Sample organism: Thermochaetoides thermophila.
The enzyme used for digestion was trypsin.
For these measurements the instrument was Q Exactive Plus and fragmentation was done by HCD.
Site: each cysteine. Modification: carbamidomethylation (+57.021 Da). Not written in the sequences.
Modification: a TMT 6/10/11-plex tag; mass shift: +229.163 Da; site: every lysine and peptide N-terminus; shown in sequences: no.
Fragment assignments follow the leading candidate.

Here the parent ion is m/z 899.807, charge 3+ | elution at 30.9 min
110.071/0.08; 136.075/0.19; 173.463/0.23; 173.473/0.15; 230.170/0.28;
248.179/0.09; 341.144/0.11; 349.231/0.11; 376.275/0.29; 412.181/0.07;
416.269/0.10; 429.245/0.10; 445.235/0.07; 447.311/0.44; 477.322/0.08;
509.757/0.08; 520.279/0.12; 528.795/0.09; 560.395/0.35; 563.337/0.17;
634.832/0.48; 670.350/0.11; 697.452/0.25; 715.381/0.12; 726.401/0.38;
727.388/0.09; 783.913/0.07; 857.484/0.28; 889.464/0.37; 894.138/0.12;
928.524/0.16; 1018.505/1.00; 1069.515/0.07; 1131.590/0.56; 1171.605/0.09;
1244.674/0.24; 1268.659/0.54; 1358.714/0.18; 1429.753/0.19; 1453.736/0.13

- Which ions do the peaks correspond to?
  imm H 110.071; imm Y 136.075; whole tag 230.170; int(PDQ) 341.144; y4^2+ 349.231; y1 376.275; int(APDQ) 412.181; b2 416.269; y5^2+ 429.245; y2 447.311; y7-NH3^2+ 520.279; y7^2+ 528.795; y3 560.395; b3 563.337; y9^2+ 634.832; y10^2+ 670.350; y4 697.452; b4 726.401; y12^2+ 783.913; y5 857.484; b5 889.464; prec-NH3^3+ 894.138; y6 928.524; b6 1018.505; b16^2+ 1069.515; b7 1131.590; y8 1171.605; b8 1244.674; y9 1268.659; b9 1358.714; b10 1429.753; y11 1453.736

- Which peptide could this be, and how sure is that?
    SVFYYEILNAPDQACHLAK 99%